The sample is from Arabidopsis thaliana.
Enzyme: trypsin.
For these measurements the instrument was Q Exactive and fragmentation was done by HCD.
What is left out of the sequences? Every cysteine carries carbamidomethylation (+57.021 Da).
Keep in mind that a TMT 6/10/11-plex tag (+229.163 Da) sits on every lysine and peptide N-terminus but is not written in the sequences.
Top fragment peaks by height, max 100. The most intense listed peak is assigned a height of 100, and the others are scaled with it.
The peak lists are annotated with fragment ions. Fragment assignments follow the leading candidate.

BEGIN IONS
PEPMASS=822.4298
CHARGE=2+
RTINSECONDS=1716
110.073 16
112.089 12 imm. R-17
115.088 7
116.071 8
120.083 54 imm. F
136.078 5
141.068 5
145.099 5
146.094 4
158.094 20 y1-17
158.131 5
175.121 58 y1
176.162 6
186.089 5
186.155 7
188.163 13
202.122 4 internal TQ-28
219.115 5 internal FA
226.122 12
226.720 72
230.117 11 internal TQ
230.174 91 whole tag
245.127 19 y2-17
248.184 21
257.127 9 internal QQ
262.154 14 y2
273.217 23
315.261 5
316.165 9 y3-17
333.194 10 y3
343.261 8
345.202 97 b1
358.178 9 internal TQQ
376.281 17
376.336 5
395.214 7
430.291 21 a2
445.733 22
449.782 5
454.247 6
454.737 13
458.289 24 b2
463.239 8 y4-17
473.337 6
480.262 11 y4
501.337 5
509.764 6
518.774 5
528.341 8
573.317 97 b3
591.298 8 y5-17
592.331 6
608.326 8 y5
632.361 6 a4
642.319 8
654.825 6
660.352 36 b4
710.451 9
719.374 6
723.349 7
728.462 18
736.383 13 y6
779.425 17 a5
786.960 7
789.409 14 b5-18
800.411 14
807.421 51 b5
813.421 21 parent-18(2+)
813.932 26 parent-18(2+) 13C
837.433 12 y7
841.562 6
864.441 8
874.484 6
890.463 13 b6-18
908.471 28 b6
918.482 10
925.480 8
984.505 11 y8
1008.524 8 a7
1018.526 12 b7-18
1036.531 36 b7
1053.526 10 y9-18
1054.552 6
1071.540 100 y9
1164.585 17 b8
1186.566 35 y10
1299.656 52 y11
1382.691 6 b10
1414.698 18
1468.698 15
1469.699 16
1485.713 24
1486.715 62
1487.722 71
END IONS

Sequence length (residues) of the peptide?
It has 12 residues.

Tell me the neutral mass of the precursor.
1642.845 Da, obtained as 2 × (m/z − 1.00728).

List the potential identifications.
DIDSFTQQFASR, 0.99

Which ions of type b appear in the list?
b1, b2, b3, b4, b5, b6, b7, b8 and b10.